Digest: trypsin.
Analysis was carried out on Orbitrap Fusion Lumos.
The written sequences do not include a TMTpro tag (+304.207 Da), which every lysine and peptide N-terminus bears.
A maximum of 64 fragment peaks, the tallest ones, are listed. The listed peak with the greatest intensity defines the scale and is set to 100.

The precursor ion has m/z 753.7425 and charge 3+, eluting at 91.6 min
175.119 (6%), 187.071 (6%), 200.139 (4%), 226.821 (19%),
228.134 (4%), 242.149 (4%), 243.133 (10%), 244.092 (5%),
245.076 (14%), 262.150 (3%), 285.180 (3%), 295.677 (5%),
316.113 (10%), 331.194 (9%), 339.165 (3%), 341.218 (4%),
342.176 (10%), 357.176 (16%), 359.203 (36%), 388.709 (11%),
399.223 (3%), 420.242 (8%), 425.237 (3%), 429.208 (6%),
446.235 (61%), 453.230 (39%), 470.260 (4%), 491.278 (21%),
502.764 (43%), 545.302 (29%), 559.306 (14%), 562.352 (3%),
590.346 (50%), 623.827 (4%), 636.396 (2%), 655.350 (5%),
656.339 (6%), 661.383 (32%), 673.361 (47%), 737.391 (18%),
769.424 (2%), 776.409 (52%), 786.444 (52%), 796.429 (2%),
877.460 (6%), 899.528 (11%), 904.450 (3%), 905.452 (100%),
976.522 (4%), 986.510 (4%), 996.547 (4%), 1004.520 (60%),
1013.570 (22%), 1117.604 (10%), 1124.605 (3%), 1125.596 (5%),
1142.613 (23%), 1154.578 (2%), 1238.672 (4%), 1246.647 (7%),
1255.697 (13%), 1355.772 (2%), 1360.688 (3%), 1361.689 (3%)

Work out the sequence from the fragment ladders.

For the precursor at m/z 753.7425 in charge state 3+, the neutral mass is 2258.206 Da.

Take water plus a proton (19.018) as the start and read the y series from the C-terminus:
y1 175.119: +156.101 = R
y2 262.150: +87.031 = S
y3 359.203: +97.053 = P
y4 446.235: +87.032 = S
y5 545.302: +99.067 = V
y6 673.361: +128.059 = Q
y7 786.444: +113.083 = L/I
y8 899.528: +113.084 = L/I
y9 1013.570: +114.042 = N
y10 1142.613: +129.043 = E
y11 1255.697: +113.084 = L/I
Last y -> MH+ (whole peptide): 1003.52 = a gap (residues unknown)

The b-ion series, read from the N-terminus, with a start of 1.007 (one proton):
b1 420.242: +419.235 = D with the terminal +304.21
b2 491.278: +71.036 = A
b3 590.346: +99.068 = V
b4 661.383: +71.037 = A
b5 776.409: +115.026 = D
b6 905.452: +129.043 = E
b7 1004.520: +99.068 = V
b8 1117.604: +113.084 = L/I
b9 1246.647: +129.043 = E
b10 1360.688: +114.041 = N

Assigned peptide DAVADEVLENLLQVSPSR, theoretical mass 2258.208 Da. These steps cannot tell L from I.

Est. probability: 99%
Assigned peaks: 175.119 y1; 262.150 y2; 359.203 y3; 446.235 y4; 545.302 y5; 673.361 y6; 786.444 y7; 899.528 y8; 1013.570 y9; 1142.613 y10; 1255.697 y11; 420.242 b1; 491.278 b2; 590.346 b3; 661.383 b4; 776.409 b5; 905.452 b6; 1004.520 b7; 1117.604 b8; 1246.647 b9; 1360.688 b10; 342.176 y3-NH3; 429.208 y4-NH3; 655.350 y6-H2O; 656.339 y6-NH3; 769.424 y7-NH3; 996.547 y9-NH3; 1124.605 y10-H2O; 1125.596 y10-NH3; 1238.672 y11-NH3; 986.510 b7-H2O; 562.352 a3; 877.460 a6; 976.522 a7; 187.071 int(AD); 200.139 int(NL-CO); 228.134 int(NL); 242.149 int(LQ); 243.133 int(LE); 244.092 int(EN); 245.076 int(DE); 316.113 int(ADE); 339.165 int(LEN-H2O); 341.218 int(NLL); 357.176 int(LEN); 470.260 int(LENL); 1361.689 b10 13C